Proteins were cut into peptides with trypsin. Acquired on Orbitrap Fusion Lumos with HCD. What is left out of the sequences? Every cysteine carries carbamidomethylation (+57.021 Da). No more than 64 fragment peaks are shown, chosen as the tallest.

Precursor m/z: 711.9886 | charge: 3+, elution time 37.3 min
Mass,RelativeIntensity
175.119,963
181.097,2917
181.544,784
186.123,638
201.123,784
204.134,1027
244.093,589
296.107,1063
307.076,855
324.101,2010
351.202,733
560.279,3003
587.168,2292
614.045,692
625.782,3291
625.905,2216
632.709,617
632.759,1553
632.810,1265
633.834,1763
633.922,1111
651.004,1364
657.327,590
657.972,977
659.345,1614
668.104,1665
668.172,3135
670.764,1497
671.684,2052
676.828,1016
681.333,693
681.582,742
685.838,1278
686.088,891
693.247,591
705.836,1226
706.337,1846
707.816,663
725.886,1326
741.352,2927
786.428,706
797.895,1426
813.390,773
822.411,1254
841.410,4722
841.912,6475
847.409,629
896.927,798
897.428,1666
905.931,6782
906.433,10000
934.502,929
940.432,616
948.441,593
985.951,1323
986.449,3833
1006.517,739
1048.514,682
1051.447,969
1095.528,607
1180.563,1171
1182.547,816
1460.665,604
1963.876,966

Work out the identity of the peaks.
204.134 is y2; 351.202 is y3; 934.502 is y9; 705.836 is y12++; 741.352 is y13++; 797.895 is y14++; 841.410 is y15++; 905.931 is y16++; 985.951 is y17++; 324.101 is b2; 186.123 is y2-H2O; 896.927 is y16-H2O++; 296.107 is a2; 706.337 is y12++ isotope; 841.912 is y15++ isotope; 897.428 is y16-H2O++ isotope; 906.433 is y16++ isotope

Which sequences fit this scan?
YCESLACCRPLSTANFGK (0.99)

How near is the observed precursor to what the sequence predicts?
The computed m/z is 711.9887; the error is therefore -0.1 ppm.

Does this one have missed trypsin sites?
Zero missed sites.